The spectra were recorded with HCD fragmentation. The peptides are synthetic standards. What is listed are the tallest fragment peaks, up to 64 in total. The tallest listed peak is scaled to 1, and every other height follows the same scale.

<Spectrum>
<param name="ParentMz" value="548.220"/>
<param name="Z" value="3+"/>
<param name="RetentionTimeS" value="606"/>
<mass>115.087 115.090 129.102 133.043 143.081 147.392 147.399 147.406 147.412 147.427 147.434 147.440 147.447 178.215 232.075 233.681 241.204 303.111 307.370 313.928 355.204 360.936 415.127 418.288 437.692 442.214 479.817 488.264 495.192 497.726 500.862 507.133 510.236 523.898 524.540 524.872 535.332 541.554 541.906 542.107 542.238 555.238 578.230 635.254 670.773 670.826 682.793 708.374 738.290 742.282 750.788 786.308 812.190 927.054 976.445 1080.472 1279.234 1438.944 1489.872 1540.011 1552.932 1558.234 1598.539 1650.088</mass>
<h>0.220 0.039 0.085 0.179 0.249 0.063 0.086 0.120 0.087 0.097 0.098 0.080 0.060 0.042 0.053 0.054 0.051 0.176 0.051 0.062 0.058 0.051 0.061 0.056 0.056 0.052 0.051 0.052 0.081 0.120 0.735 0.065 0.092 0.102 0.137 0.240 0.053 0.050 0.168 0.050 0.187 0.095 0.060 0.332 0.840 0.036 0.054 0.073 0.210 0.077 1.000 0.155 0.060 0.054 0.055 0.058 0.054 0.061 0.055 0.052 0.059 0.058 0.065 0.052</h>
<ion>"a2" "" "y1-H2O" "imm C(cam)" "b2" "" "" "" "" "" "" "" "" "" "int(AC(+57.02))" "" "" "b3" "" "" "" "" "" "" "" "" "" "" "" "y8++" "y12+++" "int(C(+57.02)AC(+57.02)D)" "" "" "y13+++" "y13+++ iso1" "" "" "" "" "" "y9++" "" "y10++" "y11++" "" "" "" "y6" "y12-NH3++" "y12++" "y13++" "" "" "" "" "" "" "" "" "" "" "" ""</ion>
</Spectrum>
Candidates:
1. AAC(+57.02)AC(+57.02)DQKPC(+57.02)SC(+57.02)SK, 99%
Modified residues: carbamidomethylation on C3, carbamidomethylation on C5, carbamidomethylation on C10 and carbamidomethylation on C12
Formula: C61H103N21O24S4
Calculated mass: 1641.6368 Da
Explained intensity: 61%
Bonds covered: 7 of 13
Precursor neutral mass: 1641.638 Da